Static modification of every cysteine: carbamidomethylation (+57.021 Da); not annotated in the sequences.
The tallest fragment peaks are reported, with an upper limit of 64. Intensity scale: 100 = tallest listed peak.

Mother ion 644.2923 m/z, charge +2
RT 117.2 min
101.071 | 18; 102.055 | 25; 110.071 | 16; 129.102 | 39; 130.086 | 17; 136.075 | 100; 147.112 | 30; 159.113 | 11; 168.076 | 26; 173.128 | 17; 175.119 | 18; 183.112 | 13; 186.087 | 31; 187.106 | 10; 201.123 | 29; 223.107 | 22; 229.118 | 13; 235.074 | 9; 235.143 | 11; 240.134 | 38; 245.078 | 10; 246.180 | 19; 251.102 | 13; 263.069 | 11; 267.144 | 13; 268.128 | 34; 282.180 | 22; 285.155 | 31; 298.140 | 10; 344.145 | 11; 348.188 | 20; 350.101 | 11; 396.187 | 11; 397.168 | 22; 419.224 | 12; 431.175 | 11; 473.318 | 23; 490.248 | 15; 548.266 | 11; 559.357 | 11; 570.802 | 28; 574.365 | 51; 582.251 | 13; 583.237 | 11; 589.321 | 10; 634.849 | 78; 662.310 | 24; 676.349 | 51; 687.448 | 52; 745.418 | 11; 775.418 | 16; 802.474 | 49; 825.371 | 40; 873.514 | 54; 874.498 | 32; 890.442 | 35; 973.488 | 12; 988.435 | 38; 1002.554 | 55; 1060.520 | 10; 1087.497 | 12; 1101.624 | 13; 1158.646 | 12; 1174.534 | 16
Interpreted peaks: 147.11 (y1 +K); 246.18 (y2 +V); 490.25 (y4 +DE); 589.32 (y5 +V); 676.35 (y6 +S); 775.42 (y7 +V); 890.44 (y8 +D); 251.10 (b2 +YS); 129.10 (y1-H2O); 130.09 (y1-NH3); 223.11 (a2); 344.15 (internal-VDE); 350.10 (internal-SM(ox)D); 431.18 (internal-SVDE); 102.06 (Imm-E); 136.08 (Imm-Y)
Putative peptide: YSM(ox)DVSVDEVK - near certain, 99%
Mass error: +0.0 ppm; Bonds covered: 8 of 10; Order taken from the database: Y1-S2, D8-E9
Probably mixed in: QGVEADITGLRK, 2+, precursor 643.86. Ions: 186.09 (b2); 285.16 (b3); 473.32 (y4); 574.37 (y5); 687.45 (y6); 802.47 (y7); 873.51 (y8); 1002.55 (y9); 1101.62 (y10); 1158.65 (y11)

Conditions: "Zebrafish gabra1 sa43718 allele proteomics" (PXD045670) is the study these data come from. The sample was prepared from Danio rerio. TCA precipitation, PreOmics iST tryptic digestion, C18 nanoLC (180 min gradient), Q Exactive Plus DDA top10 positive mode, label-free spectral counts. Sample details: material: whole brain homogenate. The digesting enzyme was trypsin.